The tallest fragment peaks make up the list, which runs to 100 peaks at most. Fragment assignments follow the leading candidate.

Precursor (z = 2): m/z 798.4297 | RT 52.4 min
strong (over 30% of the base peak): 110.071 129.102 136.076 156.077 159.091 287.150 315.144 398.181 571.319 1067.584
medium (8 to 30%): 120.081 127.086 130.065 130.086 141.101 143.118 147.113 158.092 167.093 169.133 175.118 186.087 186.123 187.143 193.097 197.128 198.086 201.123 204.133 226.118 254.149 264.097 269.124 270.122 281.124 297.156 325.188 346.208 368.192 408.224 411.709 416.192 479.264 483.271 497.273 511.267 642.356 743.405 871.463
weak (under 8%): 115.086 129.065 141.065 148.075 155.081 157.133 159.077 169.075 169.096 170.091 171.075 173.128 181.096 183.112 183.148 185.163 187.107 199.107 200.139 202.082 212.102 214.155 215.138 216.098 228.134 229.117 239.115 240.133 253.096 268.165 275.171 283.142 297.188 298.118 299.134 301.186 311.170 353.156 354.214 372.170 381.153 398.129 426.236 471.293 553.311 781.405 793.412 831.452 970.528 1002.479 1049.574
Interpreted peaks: b1 = 129.065; y1-H2O = 129.102; y1-NH3 = 130.086; y1 = 147.113; immonium W = 159.091; y2-H2O = 186.123; y2-NH3 = 187.107; y2 = 204.133; internal VGA = 228.134; internal PVG = 254.149; y3 = 275.171; a2 = 287.150; internal APQ = 297.156; b2 = 315.144; internal PVGA = 325.188; y4 = 346.208; internal APQA = 368.192; b3-H2O = 398.181; b3 = 416.192; internal PVGAT = 426.236; internal PVGATA = 497.273; b4-H2O = 511.267; y6 = 571.319; y7 = 642.356; y8 = 743.405; y10 = 871.463; y11 = 970.528; y12-H2O = 1049.574; y12 = 1067.584
Candidate sequences: {"[Carbamidomethyl]-AWTIPVGATAPQAAGK": "90%"}
Modified residues: carbamidomethylation on the N-terminus
Explained intensity: 49%
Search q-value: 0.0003
From protein: Ribosome-binding ATPase YchF (ychF, P0ABU3)
Organism: Escherichia coli
Measured neutral mass: 1594.845 Da
Order taken from the database: G7-A8, P11-Q12

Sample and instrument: Biological source: Escherichia coli. Enzyme: trypsin. Fragmentation: HCD; instrument: Q Exactive.